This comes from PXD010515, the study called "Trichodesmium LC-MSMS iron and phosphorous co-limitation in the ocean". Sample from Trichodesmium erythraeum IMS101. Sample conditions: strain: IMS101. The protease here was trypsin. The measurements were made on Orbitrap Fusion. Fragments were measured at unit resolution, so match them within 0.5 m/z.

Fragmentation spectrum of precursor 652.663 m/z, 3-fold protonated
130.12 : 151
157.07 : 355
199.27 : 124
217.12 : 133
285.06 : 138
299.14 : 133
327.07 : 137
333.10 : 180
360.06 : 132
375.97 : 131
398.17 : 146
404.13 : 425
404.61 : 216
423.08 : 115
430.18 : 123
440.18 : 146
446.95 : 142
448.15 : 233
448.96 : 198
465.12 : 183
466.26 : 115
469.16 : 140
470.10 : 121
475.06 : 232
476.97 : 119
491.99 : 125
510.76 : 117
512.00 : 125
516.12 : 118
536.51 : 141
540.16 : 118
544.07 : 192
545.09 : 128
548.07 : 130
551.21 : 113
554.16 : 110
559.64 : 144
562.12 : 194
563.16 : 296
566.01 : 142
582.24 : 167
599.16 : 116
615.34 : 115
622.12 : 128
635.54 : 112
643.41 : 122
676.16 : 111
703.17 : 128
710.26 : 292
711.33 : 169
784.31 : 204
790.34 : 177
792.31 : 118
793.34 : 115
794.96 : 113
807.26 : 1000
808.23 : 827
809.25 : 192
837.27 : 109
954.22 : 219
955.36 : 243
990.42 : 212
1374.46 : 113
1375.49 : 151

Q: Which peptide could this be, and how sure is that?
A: AIGGVLASDAFFPFDDSVK
Conf.: confident

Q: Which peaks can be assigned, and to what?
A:
157.07: a2
299.14: b4
333.10: y3
398.17: b5
404.13: y7^2
430.18: y4-H2O
448.15: y4
551.21: y9^2
563.16: y5
582.24: b7
710.26: y6
711.33: y6 M+1
784.31: b9
807.26: y7
954.22: y8
1374.46: y12

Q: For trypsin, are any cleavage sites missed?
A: There are none.

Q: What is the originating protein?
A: Bifunctional purine biosynthesis protein PurH (purH, Q116T4), residues 456 to 474.